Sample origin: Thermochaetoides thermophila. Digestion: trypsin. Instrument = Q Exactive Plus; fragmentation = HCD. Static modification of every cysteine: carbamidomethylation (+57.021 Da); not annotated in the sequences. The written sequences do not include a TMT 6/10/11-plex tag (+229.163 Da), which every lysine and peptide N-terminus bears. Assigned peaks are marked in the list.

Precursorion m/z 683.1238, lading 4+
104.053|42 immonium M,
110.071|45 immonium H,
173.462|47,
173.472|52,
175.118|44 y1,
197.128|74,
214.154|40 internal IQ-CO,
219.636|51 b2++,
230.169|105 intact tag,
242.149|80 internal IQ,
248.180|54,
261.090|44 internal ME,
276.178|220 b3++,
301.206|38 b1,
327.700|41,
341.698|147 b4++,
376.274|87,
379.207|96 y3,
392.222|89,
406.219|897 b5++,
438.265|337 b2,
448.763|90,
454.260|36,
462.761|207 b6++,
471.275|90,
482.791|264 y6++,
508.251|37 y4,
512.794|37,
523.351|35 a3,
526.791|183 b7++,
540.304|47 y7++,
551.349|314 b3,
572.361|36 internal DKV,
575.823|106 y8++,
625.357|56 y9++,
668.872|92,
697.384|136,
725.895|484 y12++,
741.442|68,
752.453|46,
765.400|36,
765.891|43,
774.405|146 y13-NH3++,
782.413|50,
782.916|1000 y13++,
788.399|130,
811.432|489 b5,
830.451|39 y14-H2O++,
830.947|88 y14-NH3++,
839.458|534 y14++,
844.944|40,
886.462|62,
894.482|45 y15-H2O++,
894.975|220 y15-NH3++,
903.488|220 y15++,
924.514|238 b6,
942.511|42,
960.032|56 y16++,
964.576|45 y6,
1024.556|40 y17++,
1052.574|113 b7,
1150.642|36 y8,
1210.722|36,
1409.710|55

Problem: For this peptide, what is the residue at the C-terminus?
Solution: R, that is, arginine.

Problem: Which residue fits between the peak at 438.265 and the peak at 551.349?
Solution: Subtraction gives 113.084, which matches the residue mass of leucine or isoleucine (L/I) (113.084).

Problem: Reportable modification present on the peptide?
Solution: No.

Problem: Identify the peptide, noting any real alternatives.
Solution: AHLMEIQINGGSVADKVEFGR [99%]